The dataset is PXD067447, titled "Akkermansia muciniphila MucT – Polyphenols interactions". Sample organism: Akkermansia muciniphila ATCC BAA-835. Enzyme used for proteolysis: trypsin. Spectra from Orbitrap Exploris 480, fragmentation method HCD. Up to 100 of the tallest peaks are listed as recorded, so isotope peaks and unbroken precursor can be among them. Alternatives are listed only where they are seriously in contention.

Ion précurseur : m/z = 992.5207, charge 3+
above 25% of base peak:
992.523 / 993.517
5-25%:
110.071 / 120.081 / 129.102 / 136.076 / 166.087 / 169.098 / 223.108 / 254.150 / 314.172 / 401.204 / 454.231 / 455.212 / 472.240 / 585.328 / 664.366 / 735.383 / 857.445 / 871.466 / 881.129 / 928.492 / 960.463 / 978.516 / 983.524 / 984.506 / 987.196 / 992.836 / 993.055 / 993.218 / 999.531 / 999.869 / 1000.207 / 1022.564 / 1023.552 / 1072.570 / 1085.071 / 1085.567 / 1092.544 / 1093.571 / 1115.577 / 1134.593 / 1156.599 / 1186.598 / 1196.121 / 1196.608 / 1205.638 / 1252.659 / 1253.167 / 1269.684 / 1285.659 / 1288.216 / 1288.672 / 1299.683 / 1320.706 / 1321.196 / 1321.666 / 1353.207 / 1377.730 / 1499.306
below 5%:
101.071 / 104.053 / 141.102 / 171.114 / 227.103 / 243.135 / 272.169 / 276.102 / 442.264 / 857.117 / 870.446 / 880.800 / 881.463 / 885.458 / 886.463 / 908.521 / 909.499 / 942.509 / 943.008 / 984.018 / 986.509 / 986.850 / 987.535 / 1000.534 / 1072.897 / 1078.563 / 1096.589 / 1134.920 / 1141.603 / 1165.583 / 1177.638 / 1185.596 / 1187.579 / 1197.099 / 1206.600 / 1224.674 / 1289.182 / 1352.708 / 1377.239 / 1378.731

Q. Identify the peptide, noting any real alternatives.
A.
  ASLEAIAEDREKGVSTLLNWQKEALGF | 99%

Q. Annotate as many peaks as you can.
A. precursor+++ at 992.52, immonium F at 120.08, b5 at 472.24, b3-H2O at 254.15, y9 at 1092.54, y22++ at 1252.66, b4 at 401.20, b24++ isotope at 1321.20, y21++ at 1196.12, y2 at 223.11, b21++ at 1156.60, y22++ isotope at 1253.17, b19++ at 999.53, b24++ at 1320.71, y6 at 664.37, y10 at 1205.64, b14++ at 735.38, y1 at 166.09, y8 at 978.52, b25++ isotope at 1377.73, int(LEA) at 314.17, y24++ isotope at 1353.21, b5-H2O at 454.23, b6 at 585.33, b18++ at 942.51, precursor-H2O+++ isotope at 986.85, immonium Q at 101.07, y24++ at 1352.71, b18++ isotope at 943.01, precursor-H2O+++ at 986.51, b25++ at 1377.24, int(TLLN) at 442.26

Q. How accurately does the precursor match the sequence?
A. Calc. m/z 992.5206, error +0.1 ppm.

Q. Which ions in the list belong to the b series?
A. b4, b5, b6, b14, b18, b19, b21, b24 and b25.

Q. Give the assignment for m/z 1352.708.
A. Peak at m/z 1352.708, assigned y24++: the last 24 residues (EAIAEDREKGVSTLLNWQKEALGF), charge 2+.

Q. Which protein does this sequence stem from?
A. 3'-5' exonuclease (Amuc_0573, B2UPD3), residues 326 to 352.